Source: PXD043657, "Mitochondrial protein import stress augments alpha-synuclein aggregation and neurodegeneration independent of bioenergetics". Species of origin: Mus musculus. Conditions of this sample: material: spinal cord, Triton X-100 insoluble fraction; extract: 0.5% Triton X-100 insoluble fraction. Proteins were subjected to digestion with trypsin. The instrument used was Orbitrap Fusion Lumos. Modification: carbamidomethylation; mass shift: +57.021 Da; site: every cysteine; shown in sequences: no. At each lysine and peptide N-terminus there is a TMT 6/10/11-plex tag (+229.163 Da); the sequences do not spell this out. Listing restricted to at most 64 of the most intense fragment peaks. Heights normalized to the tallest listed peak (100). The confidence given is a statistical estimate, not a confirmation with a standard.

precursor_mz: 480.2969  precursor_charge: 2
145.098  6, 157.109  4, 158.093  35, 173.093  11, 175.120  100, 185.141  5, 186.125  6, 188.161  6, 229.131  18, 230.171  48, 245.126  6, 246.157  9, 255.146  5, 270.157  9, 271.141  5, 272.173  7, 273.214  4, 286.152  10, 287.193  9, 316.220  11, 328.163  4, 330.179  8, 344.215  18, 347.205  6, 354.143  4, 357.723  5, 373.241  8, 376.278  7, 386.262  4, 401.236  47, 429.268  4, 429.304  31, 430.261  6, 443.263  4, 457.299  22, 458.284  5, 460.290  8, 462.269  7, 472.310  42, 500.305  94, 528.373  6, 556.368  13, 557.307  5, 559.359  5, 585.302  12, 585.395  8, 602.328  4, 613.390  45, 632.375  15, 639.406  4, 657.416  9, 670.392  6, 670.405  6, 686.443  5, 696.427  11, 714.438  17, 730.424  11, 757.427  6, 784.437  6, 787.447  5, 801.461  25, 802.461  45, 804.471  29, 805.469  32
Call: GNVLTAR
Assignment confidence: 99%
Formula: C38[13C]4H75N12[15N]O12
Precursor error: +3.1 ppm
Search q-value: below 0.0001
Organism: Mus musculus
Precursor neutral mass: 958.579 Da
Explained peaks:
- y1, 175.120
- y2, 246.157
- y3, 347.205
- y4, 460.290
- y5, 559.359
- b1, 287.193
- b2, 401.236
- b3, 500.305
- b4, 613.390
- b5, 714.438
- y1-18, 157.109
- y1-17, 158.093
- y2-17, 229.131
- y3-17, 330.179
- y4-17, 443.263
- b5-18, 696.427
- a2, 373.241
- a3, 472.310
- a4, 585.395
- a5, 686.443
- internal TA-28, 145.098
- internal TA, 173.093
- whole tag, 230.171